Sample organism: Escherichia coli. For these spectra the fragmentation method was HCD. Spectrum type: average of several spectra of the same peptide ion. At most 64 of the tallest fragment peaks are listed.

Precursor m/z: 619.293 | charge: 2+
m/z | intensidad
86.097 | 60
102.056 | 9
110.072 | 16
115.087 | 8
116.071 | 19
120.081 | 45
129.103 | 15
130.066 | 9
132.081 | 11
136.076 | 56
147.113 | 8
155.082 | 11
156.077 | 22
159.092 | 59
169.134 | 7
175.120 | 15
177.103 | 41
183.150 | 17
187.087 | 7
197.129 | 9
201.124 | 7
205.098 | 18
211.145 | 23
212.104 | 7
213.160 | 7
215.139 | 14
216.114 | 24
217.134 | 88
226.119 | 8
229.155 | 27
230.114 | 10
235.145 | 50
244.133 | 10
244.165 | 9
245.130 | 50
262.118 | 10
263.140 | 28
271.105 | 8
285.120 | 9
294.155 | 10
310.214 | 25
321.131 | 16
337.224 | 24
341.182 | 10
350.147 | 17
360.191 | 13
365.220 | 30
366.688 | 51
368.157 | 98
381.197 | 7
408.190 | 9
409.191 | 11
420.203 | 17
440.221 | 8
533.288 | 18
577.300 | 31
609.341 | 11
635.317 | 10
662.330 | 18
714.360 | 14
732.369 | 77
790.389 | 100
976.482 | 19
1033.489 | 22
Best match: GFGWGAELNMR
ID confidence: 0.99
PTMs: none
Molecular formula: C55H80N16O15S
Order not fixed by the main ion series: G1-F2, G5-A6, N9-M10
Ion assignments:
175.12  y1
420.20  y3
533.29  y4
662.33  y5
790.39  y7
1033.49  y9
205.10  b2
262.12  b3
187.09  b2-H2O
177.10  a2
86.10  immonium L/I
102.06  immonium E
120.08  immonium F
159.09  immonium W